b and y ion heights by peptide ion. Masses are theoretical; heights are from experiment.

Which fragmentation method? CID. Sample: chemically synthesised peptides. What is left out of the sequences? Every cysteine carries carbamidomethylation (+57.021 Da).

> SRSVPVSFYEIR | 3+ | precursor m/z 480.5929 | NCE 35
166.090 1 (b3++)
175.119 32 (y1+)
209.126 1 (y3++)
215.624 4 (b4++)
244.140 3 (b2+)
264.150 326 (b5++)
288.203 152 (y2+)
290.658 155 (y4++)
313.685 368 (b6++)
331.172 3 (b3+)
357.201 429 (b7++)
364.192 411 (y5++)
407.708 672 (y6++)
417.246 491 (y3+)
430.735 630 (b8++)
457.243 6 (y7++)
505.769 84 (y8++)
512.267 190 (b9++)
527.294 23 (b5+)
555.303 2 (y9++)
576.788 143 (b10++)
580.309 999 (y4+)
598.819 10 (y10++)
626.362 500 (b6+)
633.330 50 (b11++)
713.394 257 (b7+)
727.377 257 (y5+)
814.409 349 (y6+)
860.462 93 (b8+)
913.478 10 (y7+)
1010.531 1 (y8+)
1023.526 1 (b9+)
1152.568 2 (b10+)

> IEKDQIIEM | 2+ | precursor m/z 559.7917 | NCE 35
243.134 334 (b2+)
279.101 227 (y2+)
307.661 1 (b5++)
364.203 15 (b6++)
371.229 36 (b3+)
392.185 158 (y3+)
420.745 65 (b7++)
485.266 465 (b8++)
486.256 206 (b4+)
503.250 40 (y8++)
505.269 70 (y4+)
614.314 97 (b5+)
633.328 30 (y5+)
727.398 392 (b6+)
748.355 38 (y6+)
840.483 999 (b7+)
876.450 437 (y7+)
969.525 302 (b8+)
1005.492 52 (y8+)

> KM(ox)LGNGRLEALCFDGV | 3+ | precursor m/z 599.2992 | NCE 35
175.108 20 (y2+)
195.114 7 (b3++)
276.138 6 (b2+)
290.135 42 (y3+)
309.157 8 (b6++)
387.208 25 (b7++)
389.222 11 (b3+)
437.203 106 (y4+)
443.750 26 (b8++)
446.243 9 (b4+)
508.271 97 (b9++)
543.790 120 (b10++)
560.286 274 (b5+)
590.295 132 (y10++)
597.234 1 (y5+)
600.332 1 (b11++)
617.308 6 (b6+)
675.827 11 (y12++)
680.347 999 (b12++)
704.338 20 (y13++)
710.318 53 (y6+)
753.881 537 (b13++)
760.880 25 (y14++)
773.409 13 (b7+)
781.355 34 (y7+)
811.395 810 (b14++)
834.398 60 (y15++)
839.906 830 (b15++)
886.493 5 (b8+)
910.398 5 (y8+)
1015.535 3 (b9+)
1023.482 3 (y9+)
1086.572 2 (b10+)
1179.583 1 (y10+)
1199.656 1 (b11+)
1236.604 1 (y11+)

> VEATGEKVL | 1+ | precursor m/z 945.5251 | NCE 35
300.155 3 (b3+)
359.265 48 (y3+)
401.203 9 (b4+)
458.225 7 (b5+)
488.308 30 (y4+)
545.329 30 (y5+)
587.267 160 (b6+)
646.377 53 (y6+)
715.362 207 (b7+)
717.414 155 (y7+)
814.430 999 (b8+)
846.457 13 (y8+)

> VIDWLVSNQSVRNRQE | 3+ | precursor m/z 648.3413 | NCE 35
213.160 110 (b2+)
276.119 15 (y2+)
328.187 124 (b3+)
351.686 27 (y5++)
401.220 44 (y6++)
432.220 7 (y3+)
444.736 85 (y7++)
508.765 48 (y8++)
514.266 234 (b4+)
546.263 20 (y4+)
565.787 290 (y9++)
609.303 999 (y10++)
627.350 341 (b5+)
658.837 949 (y11++)
699.380 32 (b12++)
702.364 6 (y5+)
715.379 675 (y12++)
726.419 169 (b6+)
756.402 14 (b13++)
801.433 5 (y6+)
808.419 447 (y13++)
813.451 49 (b7+)
834.452 46 (b14++)
888.465 5 (y7+)
898.482 106 (b15++)
922.474 166 (y15++)
927.493 26 (b8+)
1016.523 3 (y8+)
1055.552 17 (b9+)
1130.566 5 (y9+)
1142.584 13 (b10+)
1217.598 1 (y10+)
1241.652 3 (b11+)

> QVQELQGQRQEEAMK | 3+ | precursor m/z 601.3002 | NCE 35
175.099 11 (y3++)
228.134 24 (b2+)
239.620 5 (y4++)
278.153 24 (y2+)
304.141 13 (y5++)
349.190 86 (y3+)
356.193 16 (b3+)
368.171 7 (y6++)
446.221 124 (y7++)
478.233 61 (y4+)
485.235 18 (b4+)
510.251 71 (y8++)
534.283 19 (b9++)
538.761 753 (y9++)
598.313 4 (b10++)
598.320 4 (b5+)
607.276 9 (y5+)
659.333 556 (y11++)
662.834 42 (b11++)
723.854 817 (y12++)
726.378 22 (b6+)
727.355 57 (b12++)
735.334 23 (y6+)
762.874 38 (b13++)
783.400 6 (b7+)
787.883 999 (y13++)
828.394 85 (b14++)
837.417 62 (y14++)
891.435 3 (y7+)
911.458 44 (b8+)
1019.494 1 (y8+)
1067.559 1 (b9+)
1076.515 6 (y9+)
1324.660 1 (b11+)
1446.701 1 (y12+)

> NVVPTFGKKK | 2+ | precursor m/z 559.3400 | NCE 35
214.119 203 (b2+)
275.208 11 (y2+)
304.200 1 (y5++)
313.187 287 (b3+)
354.724 8 (y6++)
403.250 65 (y7++)
403.303 65 (y3+)
410.240 5 (b4+)
452.784 312 (y8++)
460.324 19 (y4+)
486.287 7 (b9++)
502.319 31 (y9++)
511.287 5 (b5+)
607.393 15 (y5+)
658.356 6 (b6+)
708.440 21 (y6+)
715.377 4 (b7+)
805.493 999 (y7+)
843.472 8 (b8+)
904.561 228 (y8+)
971.567 54 (b9+)
1003.630 1 (y9+)

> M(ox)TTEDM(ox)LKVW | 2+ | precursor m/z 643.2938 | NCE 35
205.097 302 (y1+)
249.090 112 (b2+)
304.166 431 (y2+)
350.138 24 (b3+)
404.207 2 (y6++)
432.261 236 (y3+)
479.181 57 (b4+)
491.715 306 (b8++)
519.252 83 (y8++)
541.249 980 (b9++)
545.345 80 (y4+)
594.208 135 (b5+)
692.380 94 (y5+)
741.243 58 (b6+)
807.407 138 (y6+)
854.327 277 (b7+)
936.450 118 (y7+)
982.422 719 (b8+)
1037.497 206 (y8+)
1081.490 999 (b9+)
1138.545 22 (y9+)

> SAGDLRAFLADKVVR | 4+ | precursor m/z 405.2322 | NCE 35
159.076 42 (b2+)
175.119 2 (y1+)
187.132 1 (y3++)
216.098 4 (b3+)
251.179 9 (y4++)
267.504 1 (y7+++)
274.187 2 (y2+)
300.659 1 (b6++)
308.692 1 (y5++)
316.527 1 (y8+++)
331.125 44 (b4+)
336.177 1 (b7++)
340.206 1 (y9+++)
344.211 2 (y6++)
373.256 6 (y3+)
392.240 2 (y10+++)
429.935 521 (y11+++)
444.209 1 (b5+)
448.914 1 (b13+++)
466.253 1 (b9++)
468.277 14 (y12+++)
487.284 999 (y13+++)
501.351 2 (y4+)
501.772 1 (b10++)
509.806 3 (y9++)
510.963 141 (y14+++)
559.285 1 (b11++)
587.856 1 (y10++)
600.310 1 (b6+)
616.378 1 (y5+)
644.398 1 (y11++)
671.347 1 (b7+)
672.867 1 (b13++)
687.415 1 (y6+)
730.423 1 (y13++)
800.499 1 (y7+)
818.416 1 (b8+)
1002.537 1 (b10+)
1117.564 1 (b11+)

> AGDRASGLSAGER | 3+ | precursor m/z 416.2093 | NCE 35
129.066 7 (b2+)
175.119 18 (y1+)
181.095 3 (y3++)
216.614 46 (y4++)
236.119 1 (b5++)
244.093 6 (b3+)
260.130 534 (y5++)
279.635 26 (b6++)
304.162 44 (y2+)
308.146 27 (b7++)
316.672 62 (y6++)
345.182 24 (y7++)
361.183 999 (y3+)
364.688 478 (b8++)
388.698 14 (y8++)
400.194 45 (b4+)
408.204 474 (b9++)
424.217 1 (y9++)
432.220 503 (y4+)
443.723 292 (b10++)
471.231 18 (b5+)
472.233 31 (b11++)
502.268 24 (y10++)
519.252 760 (y5+)
536.755 27 (b12++)
558.263 48 (b6+)
559.781 64 (y11++)
588.292 43 (y12++)
615.284 99 (b7+)
632.336 14 (y6+)
689.358 16 (y7+)
728.369 309 (b8+)
776.390 1 (y8+)
815.401 38 (b9+)
886.438 1 (b10+)
943.459 1 (b11+)

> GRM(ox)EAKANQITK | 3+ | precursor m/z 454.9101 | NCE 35
147.113 66 (y1+)
181.086 7 (b3++)
181.126 7 (y3++)
214.130 12 (b2+)
245.155 20 (y4++)
245.608 20 (b4++)
248.160 64 (y2+)
281.126 11 (b5++)
302.177 6 (y5++)
337.695 20 (y6++)
345.174 42 (b6++)
361.165 59 (b3+)
361.245 59 (y3+)
380.692 34 (b7++)
401.743 98 (y7++)
437.261 999 (y8++)
437.714 999 (b8++)
489.303 51 (y4+)
490.208 244 (b4+)
501.743 100 (b9++)
501.783 100 (y9++)
558.285 124 (b10++)
561.245 377 (b5+)
575.300 106 (y10++)
603.346 191 (y5+)
608.809 226 (b11++)
653.351 26 (y11++)
674.383 150 (y6+)
689.340 40 (b6+)
760.377 6 (b7+)
802.478 8 (y7+)
873.515 10 (y8+)
874.420 6 (b8+)
1002.479 4 (b9+)
1002.558 4 (y9+)

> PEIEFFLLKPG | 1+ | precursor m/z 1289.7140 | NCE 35
414.271 3 (y4+)
469.229 76 (b4+)
527.355 6 (y5+)
616.298 78 (b5+)
674.424 6 (y6+)
763.366 319 (b6+)
821.492 13 (y7+)
876.450 678 (b7+)
950.535 4 (y8+)
989.534 999 (b8+)
1063.619 24 (y9+)
1117.629 439 (b9+)
1192.661 2 (y10+)
1214.682 35 (b10+)